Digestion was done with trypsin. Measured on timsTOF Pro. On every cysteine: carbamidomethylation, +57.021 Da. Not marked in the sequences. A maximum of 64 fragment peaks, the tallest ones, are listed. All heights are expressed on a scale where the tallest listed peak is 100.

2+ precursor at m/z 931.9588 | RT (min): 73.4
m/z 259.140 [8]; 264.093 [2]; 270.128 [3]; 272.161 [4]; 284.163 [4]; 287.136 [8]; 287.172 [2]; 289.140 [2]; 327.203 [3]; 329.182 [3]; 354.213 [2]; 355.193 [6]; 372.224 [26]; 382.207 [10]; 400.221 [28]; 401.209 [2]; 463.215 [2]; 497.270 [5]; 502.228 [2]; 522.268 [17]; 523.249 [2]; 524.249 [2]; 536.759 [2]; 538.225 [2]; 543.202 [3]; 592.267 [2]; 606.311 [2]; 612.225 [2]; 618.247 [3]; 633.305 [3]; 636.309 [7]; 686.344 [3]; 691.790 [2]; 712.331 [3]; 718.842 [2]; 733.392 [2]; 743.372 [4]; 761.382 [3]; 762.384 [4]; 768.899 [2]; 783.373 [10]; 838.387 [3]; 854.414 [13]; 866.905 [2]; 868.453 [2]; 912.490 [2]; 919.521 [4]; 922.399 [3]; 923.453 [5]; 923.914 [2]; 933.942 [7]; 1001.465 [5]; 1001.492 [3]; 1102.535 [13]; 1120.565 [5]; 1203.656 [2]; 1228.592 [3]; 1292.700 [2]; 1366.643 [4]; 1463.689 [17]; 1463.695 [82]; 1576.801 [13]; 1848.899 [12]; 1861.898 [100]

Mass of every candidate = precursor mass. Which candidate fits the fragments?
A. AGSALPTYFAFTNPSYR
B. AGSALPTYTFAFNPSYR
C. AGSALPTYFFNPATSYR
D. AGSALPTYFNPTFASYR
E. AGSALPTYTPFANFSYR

Answer B: AGSALPTYTFAFNPSYR. Matched b and y ions per candidate: 11 for A, 14 for B, 9 for C, 9 for D and 10 for E.

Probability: 0.99
Fragment ions: a4 at 259.140, int. SAL at 272.161, b4 at 287.136, int. GSAL at 329.182, a5 at 372.224, b5-H2O at 382.207, b5 at 400.221, b6 at 497.270, y4 at 522.268, y10++ at 633.305, y5 at 636.309, a8 at 733.392, b8-H2O at 743.372, b8 at 761.382, y6 at 783.373, y7 at 854.414, precursor-NH3++ at 923.453, y8 at 1001.492, y9 at 1102.535, y11 at 1366.643, y12 at 1463.695, y13 at 1576.801